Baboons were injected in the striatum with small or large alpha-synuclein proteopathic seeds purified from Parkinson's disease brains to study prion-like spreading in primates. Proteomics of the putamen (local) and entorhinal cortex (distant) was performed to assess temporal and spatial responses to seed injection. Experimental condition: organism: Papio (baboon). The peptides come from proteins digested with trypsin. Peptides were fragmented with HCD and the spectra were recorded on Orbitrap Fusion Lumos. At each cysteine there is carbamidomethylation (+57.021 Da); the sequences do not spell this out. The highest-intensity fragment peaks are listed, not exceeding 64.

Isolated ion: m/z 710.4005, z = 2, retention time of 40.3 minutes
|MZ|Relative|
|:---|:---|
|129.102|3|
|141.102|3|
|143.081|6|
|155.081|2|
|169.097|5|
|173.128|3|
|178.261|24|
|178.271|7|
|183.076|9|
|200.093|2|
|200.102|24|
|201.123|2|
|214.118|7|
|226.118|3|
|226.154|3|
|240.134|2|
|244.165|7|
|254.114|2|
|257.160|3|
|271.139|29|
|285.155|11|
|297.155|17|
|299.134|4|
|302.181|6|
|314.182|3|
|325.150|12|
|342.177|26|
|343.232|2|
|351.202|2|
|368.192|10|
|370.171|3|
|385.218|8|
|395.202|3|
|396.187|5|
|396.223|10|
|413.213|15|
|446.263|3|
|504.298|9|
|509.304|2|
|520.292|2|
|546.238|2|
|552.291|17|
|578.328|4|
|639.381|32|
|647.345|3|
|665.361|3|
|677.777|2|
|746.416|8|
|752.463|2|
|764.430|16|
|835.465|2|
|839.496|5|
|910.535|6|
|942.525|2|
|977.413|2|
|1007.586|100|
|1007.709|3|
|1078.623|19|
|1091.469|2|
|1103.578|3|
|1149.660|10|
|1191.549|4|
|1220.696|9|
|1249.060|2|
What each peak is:
y2	244.17
y3	343.23
y6	639.38
y7	752.46
y8	839.50
y9	910.54
y10	1007.59
y10^2	504.30
y11	1078.62
y12	1149.66
y13	1220.70
b2	200.10
b3	271.14
b4	342.18
b5	413.21
y1-H2O	129.10
y2-H2O	226.15
b2-NH3	183.08
b3-NH3	254.11
b4-NH3	325.15
b5-H2O	395.20
b5-NH3	396.19
a4	314.18
a5	385.22
int(AP-CO)	141.10
int(AA)	143.08
int(AP)	169.10
int(SI-CO)	173.13
int(SI)	201.12
int(AAA)	214.12
int(AAP)	240.13
int(PAQ)	297.16
int(PAQV)	396.22
Call: AQAAAPASIPAQVPK
How sure: secure, 99%
Formula: C63H106N18O19 | Precursor error: -1.2 ppm | Share of listed intensity explained: 71% | Bond coverage: 10 of 14 | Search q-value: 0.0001 | Residues whose order the peaks leave open: A1-Q2, P10-Q12, P14-K15